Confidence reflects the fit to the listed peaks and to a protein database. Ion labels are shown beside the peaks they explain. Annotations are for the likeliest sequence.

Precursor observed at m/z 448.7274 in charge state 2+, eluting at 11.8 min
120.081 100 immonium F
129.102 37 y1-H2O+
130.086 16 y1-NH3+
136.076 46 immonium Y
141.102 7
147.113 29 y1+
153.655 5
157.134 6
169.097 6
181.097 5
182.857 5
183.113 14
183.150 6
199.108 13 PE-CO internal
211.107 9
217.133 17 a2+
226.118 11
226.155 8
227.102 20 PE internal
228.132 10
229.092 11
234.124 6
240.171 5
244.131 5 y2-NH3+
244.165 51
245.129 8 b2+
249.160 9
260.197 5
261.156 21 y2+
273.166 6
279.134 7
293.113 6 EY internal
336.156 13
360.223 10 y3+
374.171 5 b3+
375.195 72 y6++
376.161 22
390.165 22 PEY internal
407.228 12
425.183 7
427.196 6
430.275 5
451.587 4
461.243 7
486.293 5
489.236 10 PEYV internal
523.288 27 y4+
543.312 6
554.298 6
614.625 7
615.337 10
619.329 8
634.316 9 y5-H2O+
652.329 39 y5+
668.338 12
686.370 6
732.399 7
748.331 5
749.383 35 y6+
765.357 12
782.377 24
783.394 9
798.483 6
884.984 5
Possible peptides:
* FPEYVNK | 99%
Error: -4.1 ppm | Intensity explained: 58% | Cleavages seen: 6 of 6 | Neutral mass: 895.440 Da | Cleavage: one end was not made by the enzyme

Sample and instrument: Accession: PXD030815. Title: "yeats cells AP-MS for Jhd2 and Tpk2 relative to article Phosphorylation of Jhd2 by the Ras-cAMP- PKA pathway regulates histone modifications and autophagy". This sample is of Saccharomyces cerevisiae origin. Experimental condition: material: affinity-purified protein complexes from cell lysate; medium: YPD rich medium; time: grown to OD600 1.0; extract: anti-FLAG or IgG bead affinity purification, on-bead trypsin digest. The digesting enzyme was trypsin. Precursors were fragmented using HCD; instrument: Q Exactive HF.